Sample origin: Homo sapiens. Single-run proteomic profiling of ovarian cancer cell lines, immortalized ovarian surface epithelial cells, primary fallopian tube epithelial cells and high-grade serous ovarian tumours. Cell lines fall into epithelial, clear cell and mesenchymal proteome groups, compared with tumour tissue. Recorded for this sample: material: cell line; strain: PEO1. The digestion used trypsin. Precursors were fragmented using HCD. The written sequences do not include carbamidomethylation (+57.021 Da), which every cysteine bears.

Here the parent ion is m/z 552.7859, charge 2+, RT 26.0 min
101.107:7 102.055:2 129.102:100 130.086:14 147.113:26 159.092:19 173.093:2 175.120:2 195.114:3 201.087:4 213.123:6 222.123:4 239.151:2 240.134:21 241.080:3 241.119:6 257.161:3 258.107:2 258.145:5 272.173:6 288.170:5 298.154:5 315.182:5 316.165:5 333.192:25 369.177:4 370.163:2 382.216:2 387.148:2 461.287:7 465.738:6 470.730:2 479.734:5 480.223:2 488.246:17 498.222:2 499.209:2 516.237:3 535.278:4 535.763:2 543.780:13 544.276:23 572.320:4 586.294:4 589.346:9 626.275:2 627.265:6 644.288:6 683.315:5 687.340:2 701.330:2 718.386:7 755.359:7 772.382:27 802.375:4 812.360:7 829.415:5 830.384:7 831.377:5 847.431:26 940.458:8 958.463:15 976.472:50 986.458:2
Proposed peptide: KEEEQKWK (very strong, 99%)
Modifications: none; Elemental formula: C49H77N13O16; Monoisotopic mass: 1103.5611 Da; Mass error: -3.5 ppm; Explained intensity: 80%; Precursor neutral mass: 1103.557 Da; Stretches of unproven order: none
Marked peaks:
ion	m/z
y1	147.113
y2	333.192
y3	461.287
y4	589.346
y5	718.386
y6	847.431
y7	976.472
b2	258.145
b5	644.288
b6	772.382
b7	958.463
b7 2+	479.734
y1-H2O	129.102
y1-NH3	130.086
y2-H2O	315.182
y2-NH3	316.165
y4-NH3	572.320
y6-H2O	829.415
y7-NH3 2+	480.223
b2-H2O	240.134
b2-NH3	241.119
b3-H2O	369.177
b3-NH3	370.163
b4-H2O	498.222
b5-H2O	626.275
b5-NH3	627.265
b6-NH3	755.359
b7-H2O	940.458
b7-H2O 2+	470.730
a1	101.107
parent-H2O 2+	543.780
parent-NH3 2+	544.276
QK internal	257.161
EQ internal	258.107
EEQ internal	387.148
E immonium	102.055
W immonium	159.092